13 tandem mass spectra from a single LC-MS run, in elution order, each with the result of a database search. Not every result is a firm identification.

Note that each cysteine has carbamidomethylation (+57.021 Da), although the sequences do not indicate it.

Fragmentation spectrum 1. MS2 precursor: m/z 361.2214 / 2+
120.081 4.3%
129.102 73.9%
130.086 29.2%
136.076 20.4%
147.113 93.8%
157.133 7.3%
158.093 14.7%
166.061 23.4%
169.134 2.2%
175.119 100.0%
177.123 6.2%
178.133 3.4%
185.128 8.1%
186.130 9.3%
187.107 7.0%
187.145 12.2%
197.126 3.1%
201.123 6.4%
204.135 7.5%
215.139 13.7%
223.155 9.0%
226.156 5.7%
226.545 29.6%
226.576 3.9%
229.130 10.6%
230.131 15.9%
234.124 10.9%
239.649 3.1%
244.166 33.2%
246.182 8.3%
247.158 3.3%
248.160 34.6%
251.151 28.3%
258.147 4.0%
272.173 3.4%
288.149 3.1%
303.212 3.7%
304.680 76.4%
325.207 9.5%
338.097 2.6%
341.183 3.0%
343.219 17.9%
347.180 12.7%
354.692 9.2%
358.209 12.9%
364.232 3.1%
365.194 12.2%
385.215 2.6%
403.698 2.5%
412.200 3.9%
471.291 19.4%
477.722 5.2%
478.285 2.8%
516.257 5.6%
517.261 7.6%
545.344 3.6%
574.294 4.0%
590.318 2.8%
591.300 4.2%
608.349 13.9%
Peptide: unassigned
Measured neutral mass: 720.428 Da

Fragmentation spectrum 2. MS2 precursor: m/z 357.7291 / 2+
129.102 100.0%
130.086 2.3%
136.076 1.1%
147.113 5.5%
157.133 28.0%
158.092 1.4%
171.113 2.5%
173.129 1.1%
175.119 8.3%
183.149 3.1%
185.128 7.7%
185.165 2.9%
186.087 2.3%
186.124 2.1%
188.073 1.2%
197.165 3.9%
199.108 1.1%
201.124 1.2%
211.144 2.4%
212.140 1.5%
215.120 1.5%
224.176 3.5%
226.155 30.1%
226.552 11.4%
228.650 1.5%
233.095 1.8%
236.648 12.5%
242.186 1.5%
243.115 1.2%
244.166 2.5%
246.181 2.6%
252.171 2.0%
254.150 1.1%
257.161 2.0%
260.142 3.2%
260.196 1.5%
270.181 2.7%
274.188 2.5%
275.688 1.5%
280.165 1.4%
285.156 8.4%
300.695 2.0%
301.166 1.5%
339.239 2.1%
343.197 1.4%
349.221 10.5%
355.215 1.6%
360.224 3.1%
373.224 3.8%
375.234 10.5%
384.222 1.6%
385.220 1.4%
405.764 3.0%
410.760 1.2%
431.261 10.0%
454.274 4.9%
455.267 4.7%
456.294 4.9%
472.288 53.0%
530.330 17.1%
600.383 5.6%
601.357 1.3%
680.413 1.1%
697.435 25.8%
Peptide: ALVANVK (fairly high)
From protein: ABC-type maltose transport systems, permease component (Ferpe_0982, H9UC49); Position in protein: 419-425; Measured neutral mass: 713.444 Da
Identified fragments: 129.102: y1-H2O; 130.086: y1-NH3; 147.113: y1; 157.133: a2; 185.128: b2; 246.181: y2; 343.197: y3-NH3; 360.224: y3; 431.261: y4; 530.330: y5
Another precursor seems to contribute: MKIPKPTVR (3+), giving 175.119: y1; 260.142: b2; 274.188: y2; 373.224: b3; 375.234: y3; 472.288: y4; 600.383: y5; 697.435: y6

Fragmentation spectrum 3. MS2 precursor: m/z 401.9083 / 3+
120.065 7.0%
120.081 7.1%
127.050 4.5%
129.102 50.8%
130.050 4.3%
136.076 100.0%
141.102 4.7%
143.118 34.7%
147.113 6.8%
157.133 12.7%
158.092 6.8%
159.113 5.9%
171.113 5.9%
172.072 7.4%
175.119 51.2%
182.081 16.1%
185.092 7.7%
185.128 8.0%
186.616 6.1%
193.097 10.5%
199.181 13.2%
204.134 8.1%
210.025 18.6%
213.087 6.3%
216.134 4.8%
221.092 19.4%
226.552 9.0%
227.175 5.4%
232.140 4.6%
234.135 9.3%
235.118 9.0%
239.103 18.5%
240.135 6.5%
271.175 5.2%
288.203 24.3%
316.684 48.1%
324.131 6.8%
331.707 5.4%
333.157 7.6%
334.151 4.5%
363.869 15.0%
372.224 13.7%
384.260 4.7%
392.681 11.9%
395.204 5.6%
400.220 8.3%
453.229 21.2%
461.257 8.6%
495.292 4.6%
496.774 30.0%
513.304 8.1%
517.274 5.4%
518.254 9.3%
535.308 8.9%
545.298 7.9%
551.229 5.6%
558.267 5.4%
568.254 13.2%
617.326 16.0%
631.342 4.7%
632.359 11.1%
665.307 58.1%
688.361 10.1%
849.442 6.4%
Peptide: IIKYVTNPAGK (low)
Measured neutral mass: 1202.703 Da
Identified fragments: 129.102: y1-H2O; 136.076: Imm-Y; 147.113: y1; 186.616: y4(2+); 199.181: a2; 204.134: y2; 227.175: b2; 372.224: y4; 849.442: y8

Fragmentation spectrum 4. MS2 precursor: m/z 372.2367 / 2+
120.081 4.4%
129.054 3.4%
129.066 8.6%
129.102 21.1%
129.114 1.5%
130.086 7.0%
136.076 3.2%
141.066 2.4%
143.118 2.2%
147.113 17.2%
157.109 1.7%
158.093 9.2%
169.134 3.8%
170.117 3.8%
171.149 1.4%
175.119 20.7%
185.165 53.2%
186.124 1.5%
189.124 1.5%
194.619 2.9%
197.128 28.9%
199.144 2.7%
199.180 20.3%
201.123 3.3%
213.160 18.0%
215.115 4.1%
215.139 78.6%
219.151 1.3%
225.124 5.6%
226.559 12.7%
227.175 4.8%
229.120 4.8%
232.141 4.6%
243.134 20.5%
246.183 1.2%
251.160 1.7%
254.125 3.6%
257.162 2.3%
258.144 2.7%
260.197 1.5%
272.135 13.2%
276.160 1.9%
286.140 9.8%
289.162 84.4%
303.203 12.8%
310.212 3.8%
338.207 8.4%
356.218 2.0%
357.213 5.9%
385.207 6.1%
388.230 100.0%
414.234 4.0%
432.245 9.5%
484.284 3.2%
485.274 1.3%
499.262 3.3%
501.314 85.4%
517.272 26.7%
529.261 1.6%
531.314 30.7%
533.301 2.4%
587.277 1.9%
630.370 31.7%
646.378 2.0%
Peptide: IVVEGVK (fairly high)
From protein: UDP-N-acetylglucosamine 1-carboxyvinyltransferase (murA, H9U9P4); Position in protein: 214-220; Measured neutral mass: 742.459 Da
Identified fragments: 129.102: y1-H2O; 130.086: y1-NH3; 147.113: y1; 185.165: a2; 213.160: b2; 246.183: y2; 286.140: int VEG; 303.203: y3; 385.207: int VVEG; 414.234: y4-H2O; 432.245: y4; 531.314: y5
Another precursor seems to contribute: EIIVGGR (2+), giving 175.119: y1; 232.141: y2; 243.134: b2; 289.162: y3; 356.218: b3; 388.230: y4; 501.314: y5

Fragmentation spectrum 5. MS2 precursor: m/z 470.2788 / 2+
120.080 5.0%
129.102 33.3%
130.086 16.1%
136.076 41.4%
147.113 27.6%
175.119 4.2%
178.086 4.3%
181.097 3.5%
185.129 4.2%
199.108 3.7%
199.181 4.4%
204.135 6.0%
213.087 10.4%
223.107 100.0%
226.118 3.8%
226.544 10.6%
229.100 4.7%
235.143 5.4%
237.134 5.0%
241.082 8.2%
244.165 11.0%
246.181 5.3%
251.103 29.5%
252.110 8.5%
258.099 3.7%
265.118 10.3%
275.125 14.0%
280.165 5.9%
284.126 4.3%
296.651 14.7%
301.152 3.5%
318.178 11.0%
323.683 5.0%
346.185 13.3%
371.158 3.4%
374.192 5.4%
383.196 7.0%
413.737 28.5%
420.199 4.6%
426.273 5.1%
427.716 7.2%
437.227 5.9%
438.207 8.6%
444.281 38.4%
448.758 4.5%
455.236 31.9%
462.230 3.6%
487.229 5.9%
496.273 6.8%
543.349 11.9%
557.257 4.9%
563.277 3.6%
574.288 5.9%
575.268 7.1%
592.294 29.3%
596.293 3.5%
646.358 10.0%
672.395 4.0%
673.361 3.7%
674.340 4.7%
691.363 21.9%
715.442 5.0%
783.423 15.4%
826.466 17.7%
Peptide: unknown
Measured neutral mass: 938.543 Da

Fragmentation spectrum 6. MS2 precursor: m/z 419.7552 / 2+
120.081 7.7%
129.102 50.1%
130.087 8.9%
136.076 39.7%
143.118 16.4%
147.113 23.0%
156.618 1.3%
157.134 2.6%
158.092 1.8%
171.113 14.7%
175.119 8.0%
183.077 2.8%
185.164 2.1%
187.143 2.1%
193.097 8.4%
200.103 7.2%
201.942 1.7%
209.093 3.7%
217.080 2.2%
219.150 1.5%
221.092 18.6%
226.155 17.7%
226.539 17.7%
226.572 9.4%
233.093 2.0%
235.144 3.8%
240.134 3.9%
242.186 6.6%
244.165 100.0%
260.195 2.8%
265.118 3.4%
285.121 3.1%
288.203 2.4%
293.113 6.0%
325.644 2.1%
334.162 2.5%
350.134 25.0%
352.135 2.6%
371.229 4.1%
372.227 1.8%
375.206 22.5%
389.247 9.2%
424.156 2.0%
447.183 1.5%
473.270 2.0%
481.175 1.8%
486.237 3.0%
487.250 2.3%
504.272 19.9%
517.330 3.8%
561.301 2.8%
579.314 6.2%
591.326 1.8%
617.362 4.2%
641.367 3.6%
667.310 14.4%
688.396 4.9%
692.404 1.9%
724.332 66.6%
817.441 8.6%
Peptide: (pyro)-QPLKELK (medium)
Measured neutral mass: 837.496 Da
Identified fragments: 129.102: y1-H2O; 130.087: y1-NH3; 147.113: y1; 209.093: b2; 242.186: y2-H2O; 260.195: y2; 371.229: y3-H2O; 389.247: y3; 517.330: y4; 561.301: b5-H2O; 579.314: b5; 692.404: b6
Another precursor seems to contribute: AQLKEAIDTIR (3+), giving 175.119: y1; 200.103: b2; 288.203: y2; 617.362: y5; 641.367: b6; 688.396: y6; 817.441: y7

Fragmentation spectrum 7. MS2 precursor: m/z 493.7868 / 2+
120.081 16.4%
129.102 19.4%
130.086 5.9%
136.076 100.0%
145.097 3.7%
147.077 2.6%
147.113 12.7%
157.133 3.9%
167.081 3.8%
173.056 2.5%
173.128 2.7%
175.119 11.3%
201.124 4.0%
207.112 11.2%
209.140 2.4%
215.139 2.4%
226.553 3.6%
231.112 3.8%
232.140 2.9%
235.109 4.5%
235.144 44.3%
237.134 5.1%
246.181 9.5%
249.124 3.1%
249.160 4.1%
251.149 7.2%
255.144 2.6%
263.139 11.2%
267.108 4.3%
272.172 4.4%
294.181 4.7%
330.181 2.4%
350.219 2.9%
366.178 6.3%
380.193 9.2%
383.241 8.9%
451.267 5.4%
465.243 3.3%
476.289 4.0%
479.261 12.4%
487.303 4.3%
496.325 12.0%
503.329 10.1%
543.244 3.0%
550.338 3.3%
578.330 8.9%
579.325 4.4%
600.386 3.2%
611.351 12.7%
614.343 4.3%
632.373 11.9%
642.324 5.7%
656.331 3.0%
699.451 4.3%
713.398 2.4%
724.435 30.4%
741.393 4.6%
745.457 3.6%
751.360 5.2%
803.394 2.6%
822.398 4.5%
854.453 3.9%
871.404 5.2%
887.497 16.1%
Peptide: VYLDLHVK (high)
From protein: GTPase Era (era, H9UA40); Position in protein: 268-275; Measured neutral mass: 985.559 Da
Identified fragments: 129.102: y1-H2O; 130.086: y1-NH3; 136.076: Imm-Y; 147.113: y1; 209.140: int HV-CO; 235.144: a2; 237.134: int HV; 246.181: y2; 251.149: int LH; 263.139: b2; 350.219: int LHV; 366.178: int DLH; 383.241: y3; 465.243: int DLHV; 479.261: int LDLH; 496.325: y4; 611.351: y5; 713.398: a6; 724.435: y6; 741.393: b6; 887.497: y7

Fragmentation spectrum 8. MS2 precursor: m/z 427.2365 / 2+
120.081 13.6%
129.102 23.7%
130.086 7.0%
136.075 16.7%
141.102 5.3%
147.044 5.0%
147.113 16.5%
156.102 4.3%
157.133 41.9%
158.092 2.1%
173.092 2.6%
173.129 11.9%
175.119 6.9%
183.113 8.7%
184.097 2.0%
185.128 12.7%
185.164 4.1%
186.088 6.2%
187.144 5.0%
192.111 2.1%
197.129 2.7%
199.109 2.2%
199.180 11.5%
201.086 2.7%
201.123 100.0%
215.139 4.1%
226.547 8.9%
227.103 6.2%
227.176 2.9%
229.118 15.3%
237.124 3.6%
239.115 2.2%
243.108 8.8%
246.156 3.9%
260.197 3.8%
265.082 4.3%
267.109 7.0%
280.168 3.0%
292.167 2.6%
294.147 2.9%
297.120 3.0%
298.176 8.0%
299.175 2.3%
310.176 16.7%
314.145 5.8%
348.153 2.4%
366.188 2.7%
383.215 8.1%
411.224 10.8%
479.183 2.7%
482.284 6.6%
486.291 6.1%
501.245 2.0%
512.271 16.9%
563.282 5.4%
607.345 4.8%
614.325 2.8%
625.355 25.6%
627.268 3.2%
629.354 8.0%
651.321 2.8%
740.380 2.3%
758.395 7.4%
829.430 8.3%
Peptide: DLLTTYK (fairly high)
From protein: PpiC domain-containing protein (Ferpe_1476, H9UDF2); Position in protein: 352-358; Measured neutral mass: 852.458 Da
Identified fragments: 129.102: y1-H2O; 130.086: y1-NH3; 136.075: Imm-Y; 147.113: y1; 187.144: int LT-CO; 197.129: int LT-H2O; 199.180: int LL-CO; 201.123: a2; 215.139: int LT; 227.176: int LL; 229.118: b2; 292.167: y2-H2O; 310.176: y2; 411.224: y3; 512.271: y4; 607.345: y5-H2O; 625.355: y5

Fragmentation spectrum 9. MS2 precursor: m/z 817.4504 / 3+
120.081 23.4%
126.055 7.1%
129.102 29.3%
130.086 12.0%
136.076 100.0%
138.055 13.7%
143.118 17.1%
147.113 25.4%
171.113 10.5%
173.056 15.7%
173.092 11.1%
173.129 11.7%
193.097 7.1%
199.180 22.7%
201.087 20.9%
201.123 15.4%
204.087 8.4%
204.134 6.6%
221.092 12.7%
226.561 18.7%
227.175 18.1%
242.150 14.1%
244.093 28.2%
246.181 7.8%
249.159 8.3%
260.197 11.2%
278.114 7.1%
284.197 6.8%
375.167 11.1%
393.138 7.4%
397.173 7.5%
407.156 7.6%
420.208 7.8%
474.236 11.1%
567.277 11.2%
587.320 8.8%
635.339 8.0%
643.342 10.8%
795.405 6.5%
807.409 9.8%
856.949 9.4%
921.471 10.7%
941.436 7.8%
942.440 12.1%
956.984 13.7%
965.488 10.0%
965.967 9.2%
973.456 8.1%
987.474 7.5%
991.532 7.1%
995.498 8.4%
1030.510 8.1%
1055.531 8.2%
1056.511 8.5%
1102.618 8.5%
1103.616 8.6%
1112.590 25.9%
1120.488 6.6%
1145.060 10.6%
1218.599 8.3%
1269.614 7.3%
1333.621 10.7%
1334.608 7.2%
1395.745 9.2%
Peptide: ILEADVILTSPSVPYNHPILMK (low)
Measured neutral mass: 2449.329 Da
Identified fragments: 129.102: y1-H2O; 130.086: y1-NH3; 136.076: Imm-Y; 147.113: y1; 199.180: a2; 227.175: b2; 375.167: int PYN; 474.236: int VPYN; 965.488: b18-NH3(2+); 1112.590: y9; 1395.745: y12
Another precursor seems to contribute: DGAYIESLGYYNPLKEPYEVK (3+), giving 173.056: b2; 244.093: b3; 246.181: y2; 407.156: b4; 635.339: y5; 1102.618: y9

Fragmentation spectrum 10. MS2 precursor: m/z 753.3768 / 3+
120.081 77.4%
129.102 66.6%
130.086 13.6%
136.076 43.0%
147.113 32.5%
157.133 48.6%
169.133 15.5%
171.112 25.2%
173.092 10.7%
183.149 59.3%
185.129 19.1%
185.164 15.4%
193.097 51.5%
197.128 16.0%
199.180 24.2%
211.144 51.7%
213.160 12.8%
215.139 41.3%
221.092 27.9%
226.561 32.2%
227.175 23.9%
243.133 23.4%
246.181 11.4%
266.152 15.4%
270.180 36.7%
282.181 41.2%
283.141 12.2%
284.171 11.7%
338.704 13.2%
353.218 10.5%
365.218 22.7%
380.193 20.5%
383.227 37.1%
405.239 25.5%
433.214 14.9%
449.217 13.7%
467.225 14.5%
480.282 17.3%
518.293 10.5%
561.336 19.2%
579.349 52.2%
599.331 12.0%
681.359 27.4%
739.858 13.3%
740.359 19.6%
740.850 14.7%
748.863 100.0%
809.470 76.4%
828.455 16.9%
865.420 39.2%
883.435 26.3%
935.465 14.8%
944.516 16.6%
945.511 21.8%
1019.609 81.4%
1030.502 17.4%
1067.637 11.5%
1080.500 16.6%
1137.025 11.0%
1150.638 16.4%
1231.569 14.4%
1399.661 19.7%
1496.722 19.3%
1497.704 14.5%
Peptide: unidentified
Measured neutral mass: 2257.109 Da

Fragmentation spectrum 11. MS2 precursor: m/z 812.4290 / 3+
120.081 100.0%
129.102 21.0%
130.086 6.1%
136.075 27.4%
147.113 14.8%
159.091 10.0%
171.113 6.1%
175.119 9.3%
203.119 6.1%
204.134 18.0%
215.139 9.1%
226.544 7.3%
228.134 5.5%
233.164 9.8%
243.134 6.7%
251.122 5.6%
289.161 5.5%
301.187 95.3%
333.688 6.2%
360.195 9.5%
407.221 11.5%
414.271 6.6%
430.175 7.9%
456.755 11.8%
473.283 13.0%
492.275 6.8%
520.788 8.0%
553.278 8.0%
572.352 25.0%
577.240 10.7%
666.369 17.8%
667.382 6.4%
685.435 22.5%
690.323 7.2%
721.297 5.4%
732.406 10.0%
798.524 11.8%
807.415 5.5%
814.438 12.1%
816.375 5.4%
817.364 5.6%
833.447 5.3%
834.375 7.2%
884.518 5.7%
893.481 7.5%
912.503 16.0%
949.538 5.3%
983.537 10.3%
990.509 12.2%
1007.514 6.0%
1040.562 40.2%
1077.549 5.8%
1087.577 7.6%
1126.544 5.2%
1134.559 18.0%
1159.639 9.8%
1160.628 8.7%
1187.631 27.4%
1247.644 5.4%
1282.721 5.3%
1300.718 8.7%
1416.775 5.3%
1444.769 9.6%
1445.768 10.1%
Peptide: unidentified
Measured neutral mass: 2434.265 Da

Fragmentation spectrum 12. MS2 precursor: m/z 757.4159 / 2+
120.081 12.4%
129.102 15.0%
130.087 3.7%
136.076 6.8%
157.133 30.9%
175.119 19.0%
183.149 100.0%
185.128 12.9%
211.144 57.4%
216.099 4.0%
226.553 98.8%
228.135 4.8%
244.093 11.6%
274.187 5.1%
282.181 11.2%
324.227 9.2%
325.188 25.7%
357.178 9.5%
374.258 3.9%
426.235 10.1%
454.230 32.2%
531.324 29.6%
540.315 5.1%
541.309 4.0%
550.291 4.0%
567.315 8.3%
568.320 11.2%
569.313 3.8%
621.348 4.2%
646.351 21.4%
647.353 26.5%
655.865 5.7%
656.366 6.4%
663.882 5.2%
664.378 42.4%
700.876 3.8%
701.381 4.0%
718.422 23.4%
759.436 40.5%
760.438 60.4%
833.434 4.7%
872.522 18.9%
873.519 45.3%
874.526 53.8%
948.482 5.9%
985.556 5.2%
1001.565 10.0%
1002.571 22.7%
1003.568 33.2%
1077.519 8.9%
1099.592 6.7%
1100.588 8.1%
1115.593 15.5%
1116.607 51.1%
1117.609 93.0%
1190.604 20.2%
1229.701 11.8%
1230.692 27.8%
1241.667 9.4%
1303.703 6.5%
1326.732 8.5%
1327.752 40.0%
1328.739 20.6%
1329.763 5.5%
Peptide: no reliable match
Measured neutral mass: 1512.817 Da

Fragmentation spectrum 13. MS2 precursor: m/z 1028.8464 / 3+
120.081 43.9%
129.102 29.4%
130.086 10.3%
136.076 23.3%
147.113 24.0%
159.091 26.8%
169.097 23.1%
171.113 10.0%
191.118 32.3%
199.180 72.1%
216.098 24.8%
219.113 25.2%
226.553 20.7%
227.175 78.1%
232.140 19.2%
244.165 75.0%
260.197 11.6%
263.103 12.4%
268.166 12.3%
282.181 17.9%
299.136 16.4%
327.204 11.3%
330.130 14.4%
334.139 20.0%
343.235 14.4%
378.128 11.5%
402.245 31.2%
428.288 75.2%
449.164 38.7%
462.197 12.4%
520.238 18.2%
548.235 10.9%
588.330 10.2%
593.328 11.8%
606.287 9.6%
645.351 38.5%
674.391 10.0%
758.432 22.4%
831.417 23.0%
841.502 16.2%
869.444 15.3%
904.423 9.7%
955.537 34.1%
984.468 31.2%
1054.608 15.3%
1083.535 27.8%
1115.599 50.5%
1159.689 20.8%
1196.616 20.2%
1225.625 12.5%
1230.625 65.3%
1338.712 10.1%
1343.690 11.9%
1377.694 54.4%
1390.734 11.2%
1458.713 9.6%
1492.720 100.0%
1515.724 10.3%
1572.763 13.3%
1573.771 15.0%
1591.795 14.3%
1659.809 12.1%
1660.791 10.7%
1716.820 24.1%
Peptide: NTTYWSFNPTKWEFDLVNGGWLPAIK (fairly high)
From protein: ABC-type sugar transport system, periplasmic component (Ferpe_0452, H9UAP9); Position in protein: 193-218; Measured neutral mass: 3083.517 Da
Identified fragments: 120.081: Imm-F; 129.102: y1-H2O; 130.086: y1-NH3; 136.076: Imm-Y; 147.113: y1; 159.091: Imm-W; 216.098: b2; 260.197: y2; 282.181: int LPA; 299.136: b3-H2O; 327.204: int PTK; 428.288: y4; 462.197: b4-H2O; 841.502: y8; 955.537: y9; 1054.608: y10

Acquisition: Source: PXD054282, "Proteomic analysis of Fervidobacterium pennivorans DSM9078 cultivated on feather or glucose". The sample comes from Fervidobacterium pennivorans DSM 9078. Recorded for this sample: strain: DSM 9078; genome: CP003260. The protease here was trypsin. Instrument: Orbitrap Exploris 480.